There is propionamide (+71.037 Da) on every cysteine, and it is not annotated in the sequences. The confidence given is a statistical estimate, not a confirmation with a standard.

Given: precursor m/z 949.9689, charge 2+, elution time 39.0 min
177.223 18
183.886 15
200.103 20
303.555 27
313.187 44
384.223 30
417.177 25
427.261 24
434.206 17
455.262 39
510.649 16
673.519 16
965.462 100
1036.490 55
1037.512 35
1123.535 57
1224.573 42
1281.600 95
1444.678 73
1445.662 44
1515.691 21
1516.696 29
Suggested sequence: ALQAAYGTSAP(ox)SM(ox)TSAALR
Estimated confidence: doubtful
Could also be: none found
Neutral mass: 1897.923 Da
What each peak is: 965.462 y9, 1036.490 y10, 1123.535 y11, 1224.573 y12, 1444.678 y14, 1515.691 y15, 313.187 b3, 384.223 b4, 455.262 b5, 1281.600 b13, 200.103 int QA, 1516.696 y15 13C

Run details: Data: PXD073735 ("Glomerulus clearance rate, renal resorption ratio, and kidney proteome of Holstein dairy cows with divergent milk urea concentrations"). Organism: Bos taurus. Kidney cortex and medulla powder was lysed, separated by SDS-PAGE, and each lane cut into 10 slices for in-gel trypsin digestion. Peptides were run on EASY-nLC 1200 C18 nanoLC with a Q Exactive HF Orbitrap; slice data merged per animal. Experimental condition: strain: German Holstein; material: kidney cortex and medulla; medium: total mixed ration, 15% crude protein. Enzymatic digestion was performed using trypsin. Spectra were acquired on Q Exactive HF.